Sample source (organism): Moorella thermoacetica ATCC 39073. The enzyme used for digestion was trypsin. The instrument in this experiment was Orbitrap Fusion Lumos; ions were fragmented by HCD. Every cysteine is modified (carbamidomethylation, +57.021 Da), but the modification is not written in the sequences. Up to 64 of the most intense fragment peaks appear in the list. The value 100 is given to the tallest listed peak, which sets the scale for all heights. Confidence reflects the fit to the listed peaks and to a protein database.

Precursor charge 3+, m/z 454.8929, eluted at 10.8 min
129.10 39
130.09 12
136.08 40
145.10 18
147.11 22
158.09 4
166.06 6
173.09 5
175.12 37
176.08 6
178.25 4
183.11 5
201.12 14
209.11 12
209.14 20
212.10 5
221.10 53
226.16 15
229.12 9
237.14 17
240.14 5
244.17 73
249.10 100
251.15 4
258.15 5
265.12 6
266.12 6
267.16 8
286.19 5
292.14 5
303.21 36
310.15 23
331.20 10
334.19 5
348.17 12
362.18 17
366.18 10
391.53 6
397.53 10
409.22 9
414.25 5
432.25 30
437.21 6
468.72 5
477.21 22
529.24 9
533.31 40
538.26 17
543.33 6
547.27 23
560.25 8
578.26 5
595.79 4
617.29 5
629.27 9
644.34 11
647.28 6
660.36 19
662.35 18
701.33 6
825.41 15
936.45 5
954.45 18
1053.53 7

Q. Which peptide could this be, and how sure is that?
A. TAHVEYETEKR
ID confidence: very high
Runners-up: none

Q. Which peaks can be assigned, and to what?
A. y1 +R at 175.12, y2 +K at 303.21, y3 +E at 432.25, y4 +T at 533.31, y4²⁺ at 267.16, y5 +E at 662.35, y6 +Y at 825.41, y7 +E at 954.45, y8 +V at 1053.53, y9²⁺ +H at 595.79, y9³⁺ at 397.53, b2 +TA at 173.09, b3 +H at 310.15, b4 +V at 409.22, b5 +E at 538.26, b6 +Y at 701.33, y1-NH3 at 158.09, y2-NH3 at 286.19, y3-H2O at 414.25, y4-H2O²⁺ at 258.15, y5-H2O at 644.34, y7-H2O at 936.45, y7-H2O²⁺ at 468.72, b3-H2O at 292.14, a2 at 145.10, HVE-H2O internal at 348.17, HVE internal at 366.18, HVEY internal at 529.24, Y immonium at 136.08